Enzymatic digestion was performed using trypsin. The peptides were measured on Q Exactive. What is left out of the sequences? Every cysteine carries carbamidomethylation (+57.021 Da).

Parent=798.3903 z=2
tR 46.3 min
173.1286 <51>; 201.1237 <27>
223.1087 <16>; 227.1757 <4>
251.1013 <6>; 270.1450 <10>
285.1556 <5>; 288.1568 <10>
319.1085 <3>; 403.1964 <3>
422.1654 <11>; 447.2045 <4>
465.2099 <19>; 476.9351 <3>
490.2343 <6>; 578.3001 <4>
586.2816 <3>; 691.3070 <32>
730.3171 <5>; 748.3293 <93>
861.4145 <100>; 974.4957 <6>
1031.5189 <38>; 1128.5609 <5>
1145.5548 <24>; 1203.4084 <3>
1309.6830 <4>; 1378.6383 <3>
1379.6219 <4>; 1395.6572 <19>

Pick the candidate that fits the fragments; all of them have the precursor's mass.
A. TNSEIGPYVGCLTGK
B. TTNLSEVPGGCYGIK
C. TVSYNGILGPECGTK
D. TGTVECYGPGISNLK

Choose C, TVSYNGILGPECGTK. Matches among the b and y ions: 1 for A, 0 for B, 10 for C and 0 for D.

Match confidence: very strong
Marked peaks:
mz,ion
173.1286,a2
201.1237,b2
223.1087,int. SY-CO
227.1757,int. IL
251.1013,int. SY
270.1450,b3-H2O
285.1556,int. NGI
288.1568,b3
319.1085,int. CGT
422.1654,int. SYNG
447.2045,y4-H2O
465.2099,y4
691.3070,y6
730.3171,y7-H2O
748.3293,y7
861.4145,y8
974.4957,y9
1031.5189,y10
1145.5548,y11
1378.6383,y13-NH3
1395.6572,y13